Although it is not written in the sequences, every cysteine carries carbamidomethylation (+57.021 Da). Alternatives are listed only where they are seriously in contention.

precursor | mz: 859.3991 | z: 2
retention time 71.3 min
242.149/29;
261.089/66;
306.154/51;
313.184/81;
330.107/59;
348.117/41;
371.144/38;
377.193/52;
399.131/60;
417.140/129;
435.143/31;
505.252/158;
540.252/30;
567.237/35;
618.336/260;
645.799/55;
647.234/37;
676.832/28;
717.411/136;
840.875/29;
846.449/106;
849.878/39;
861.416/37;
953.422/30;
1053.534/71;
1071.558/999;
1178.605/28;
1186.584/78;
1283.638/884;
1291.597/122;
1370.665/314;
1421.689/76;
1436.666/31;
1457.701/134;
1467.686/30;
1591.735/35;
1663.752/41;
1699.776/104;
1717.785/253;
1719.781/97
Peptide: EMSSPDPQEVLQAMR
Confidence: confident, 99%
Chemical formula: C70H116N20O26S2
Theoretical neutral mass: 1716.7811 Da
Error: +1.5 ppm
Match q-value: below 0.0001
Stretches of unproven order: E1-M2, P7-Q8, M14-R15
Labelled peaks: 306.154 [y2], 377.193 [y3], 505.252 [y4], 618.336 [y5], 717.411 [y6], 846.449 [y7], 1071.558 [y9], 1186.584 [y10], 1283.638 [y11], 1370.665 [y12], 1457.701 [y13], 261.089 [b2], 348.117 [b3], 647.234 [b6], 1053.534 [y9-H2O], 676.832 [y12-H2O²⁺], 330.107 [b3-H2O], 417.140 [b4-H2O], 1717.785 [precursor], 242.149 [int(LQ)], 313.184 [int(LQA)], 567.237 [int(PDPQE)]

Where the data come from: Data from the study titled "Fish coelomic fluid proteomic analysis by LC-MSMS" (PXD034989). Protease: trypsin. Measured on timsTOF Pro.